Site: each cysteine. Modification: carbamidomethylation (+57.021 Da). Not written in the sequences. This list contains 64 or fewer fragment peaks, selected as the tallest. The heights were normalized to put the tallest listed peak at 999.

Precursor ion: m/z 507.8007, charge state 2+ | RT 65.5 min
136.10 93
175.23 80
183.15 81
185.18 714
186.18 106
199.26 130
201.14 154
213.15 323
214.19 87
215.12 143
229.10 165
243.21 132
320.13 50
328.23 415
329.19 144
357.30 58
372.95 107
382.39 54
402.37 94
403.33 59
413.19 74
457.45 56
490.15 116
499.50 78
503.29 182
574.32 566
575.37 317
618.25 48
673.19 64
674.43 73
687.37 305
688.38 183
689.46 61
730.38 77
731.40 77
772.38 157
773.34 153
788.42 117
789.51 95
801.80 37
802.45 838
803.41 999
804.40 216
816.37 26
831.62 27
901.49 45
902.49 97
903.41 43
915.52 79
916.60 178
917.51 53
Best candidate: VLDIATINR - 0.99
Formula: C44H79N13O14; Explained intensity: 44%; Bonds covered: 7 of 8; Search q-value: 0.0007; Protein: UDP glucuronosyltransferase 5 family, polypeptide F1 (ugt5f1, F1QKG3); Protein positions: 441-449; Protein's organism: Danio rerio; Measured neutral mass: 1013.587 Da; Order not fixed by the main ion series: I7-N8
Matched peaks: y_7 = 802.45 | a_2 = 185.18 | y_5 = 574.32 | b_3 = 328.23 | b_2 = 213.15 | y_6 = 687.37 | y_4 = 503.29 | y_4-H2O++ = 243.21 | y_3 = 402.37 | y_1 = 175.23 | y_8 = 915.52 | a_4 = 413.19

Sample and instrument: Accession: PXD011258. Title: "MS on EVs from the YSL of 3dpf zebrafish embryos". organism=Danio rerio. The sample: material: extracellular vesicles. Proteins were subjected to digestion with trypsin. The mass spectrometer used was LTQ Orbitrap, with HCD as the fragmentation method. The fragment scans are low resolution (about ±0.5 m/z).